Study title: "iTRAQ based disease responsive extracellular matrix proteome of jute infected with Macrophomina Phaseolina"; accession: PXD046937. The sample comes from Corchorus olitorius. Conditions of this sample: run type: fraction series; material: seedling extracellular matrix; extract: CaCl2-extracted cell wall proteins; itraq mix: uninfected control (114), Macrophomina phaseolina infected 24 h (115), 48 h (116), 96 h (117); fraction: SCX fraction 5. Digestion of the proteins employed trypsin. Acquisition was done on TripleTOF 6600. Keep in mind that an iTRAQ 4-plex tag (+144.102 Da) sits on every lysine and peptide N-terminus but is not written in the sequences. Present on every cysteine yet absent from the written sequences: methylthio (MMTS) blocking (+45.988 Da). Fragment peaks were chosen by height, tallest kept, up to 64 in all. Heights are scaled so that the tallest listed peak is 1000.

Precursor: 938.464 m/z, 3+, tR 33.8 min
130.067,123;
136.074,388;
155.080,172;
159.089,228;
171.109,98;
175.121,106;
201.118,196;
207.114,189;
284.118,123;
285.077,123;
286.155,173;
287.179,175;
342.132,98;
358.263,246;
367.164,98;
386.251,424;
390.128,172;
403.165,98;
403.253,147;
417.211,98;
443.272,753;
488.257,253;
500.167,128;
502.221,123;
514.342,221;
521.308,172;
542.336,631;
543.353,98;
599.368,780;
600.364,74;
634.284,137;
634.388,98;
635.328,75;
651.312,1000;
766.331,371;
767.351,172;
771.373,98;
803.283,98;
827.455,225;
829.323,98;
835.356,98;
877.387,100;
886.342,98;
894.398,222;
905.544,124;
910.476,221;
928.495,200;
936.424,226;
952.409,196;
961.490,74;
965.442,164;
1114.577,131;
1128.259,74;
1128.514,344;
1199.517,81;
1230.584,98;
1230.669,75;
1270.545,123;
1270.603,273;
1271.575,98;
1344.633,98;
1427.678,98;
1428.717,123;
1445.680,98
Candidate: AAVGVGPMTWDDTVAAYAQNYANQR
Confidence in the match: 0.90
Modified residues: only the fixed ones; Elemental formula: C120[13C]3H185N34[15N]O39S; Matched intensity: 57%; Cleavages seen: 14 of 24; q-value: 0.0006; Species: Corchorus olitorius; Observed mass: 2812.370 Da; Stretches of unproven order: A1-A2, P7-M8, V14-N20, N23-Q24
Labelled peaks:
130.067,123 (?);
136.074,388 (imm Y);
155.080,172 (internal GP);
159.089,228 (imm W);
171.109,98 (internal AV);
175.121,106 (y1);
201.118,196 (?);
207.114,189 (?);
284.118,123 (?);
285.077,123 (?);
286.155,173 (y2-NH3);
287.179,175 (b2);
342.132,98 (?);
358.263,246 (a3);
367.164,98 (?);
386.251,424 (b3);
390.128,172 (?);
403.165,98 (internal TWD);
403.253,147 (?);
417.211,98 (y3);
443.272,753 (b4);
488.257,253 (y4);
500.167,128 (?);
502.221,123 (?);
514.342,221 (a5);
521.308,172 (?);
542.336,631 (b5);
543.353,98 (?);
599.368,780 (b6);
600.364,74 (b6 iso1);
634.284,137 (y5-NH3);
634.388,98 (?);
635.328,75 (?);
651.312,1000 (y5);
766.331,371 (?);
767.351,172 (?);
771.373,98 (?);
803.283,98 (?);
827.455,225 (b8);
829.323,98 (?);
835.356,98 (?);
877.387,100 (?);
886.342,98 (?);
894.398,222 (?);
905.544,124 (?);
910.476,221 (b9-H2O);
928.495,200 (b9);
936.424,226 (?);
952.409,196 (?);
961.490,74 (?);
965.442,164 (?);
1114.577,131 (b10);
1128.259,74 (?);
1128.514,344 (?);
1199.517,81 (?);
1230.584,98 (?);
1230.669,75 (?);
1270.545,123 (?);
1270.603,273 (?);
1271.575,98 (?);
1344.633,98 (b12);
1427.678,98 (b13-H2O);
1428.717,123 (?);
1445.680,98 (b13)